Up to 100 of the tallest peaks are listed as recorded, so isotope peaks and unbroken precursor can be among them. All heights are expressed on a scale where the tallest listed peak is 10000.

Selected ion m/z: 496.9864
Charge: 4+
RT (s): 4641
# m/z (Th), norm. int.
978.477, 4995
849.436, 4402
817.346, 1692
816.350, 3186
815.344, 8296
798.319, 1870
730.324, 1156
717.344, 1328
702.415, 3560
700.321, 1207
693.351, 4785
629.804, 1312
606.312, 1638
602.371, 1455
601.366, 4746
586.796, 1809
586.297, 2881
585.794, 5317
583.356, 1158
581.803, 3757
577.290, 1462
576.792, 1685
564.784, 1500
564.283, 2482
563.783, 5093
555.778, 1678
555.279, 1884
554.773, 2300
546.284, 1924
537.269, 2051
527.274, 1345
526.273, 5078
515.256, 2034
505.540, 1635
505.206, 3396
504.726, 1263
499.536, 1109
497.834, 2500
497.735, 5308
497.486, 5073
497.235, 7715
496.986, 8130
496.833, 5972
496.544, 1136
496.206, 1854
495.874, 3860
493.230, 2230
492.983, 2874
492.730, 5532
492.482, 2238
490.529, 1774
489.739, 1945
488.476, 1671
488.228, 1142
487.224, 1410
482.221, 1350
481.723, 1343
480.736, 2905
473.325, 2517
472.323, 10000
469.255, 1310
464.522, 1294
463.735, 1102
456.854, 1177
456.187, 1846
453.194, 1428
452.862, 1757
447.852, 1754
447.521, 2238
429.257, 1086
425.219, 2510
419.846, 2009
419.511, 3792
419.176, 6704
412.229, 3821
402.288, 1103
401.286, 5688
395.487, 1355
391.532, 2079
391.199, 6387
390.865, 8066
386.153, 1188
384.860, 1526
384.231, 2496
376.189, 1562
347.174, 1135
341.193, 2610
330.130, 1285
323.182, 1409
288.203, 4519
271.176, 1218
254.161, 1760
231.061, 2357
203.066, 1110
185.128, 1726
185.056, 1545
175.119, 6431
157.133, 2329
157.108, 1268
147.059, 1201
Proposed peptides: unidentified
Measured neutral mass: 1983.916 Da

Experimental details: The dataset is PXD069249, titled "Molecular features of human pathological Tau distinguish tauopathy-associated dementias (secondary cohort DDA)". Taxonomy: Homo sapiens. Pathological Tau was isolated from post-mortem brain tissue of people with different tauopathies to find disease-specific molecular features. This subset compares progressive supranuclear palsy, corticobasal degeneration and Pick's disease in one brain region (Brodmann area 39). Protein digestion was performed with trypsin. Tandem mass spectra were obtained on Q Exactive HF by means of HCD fragmentation.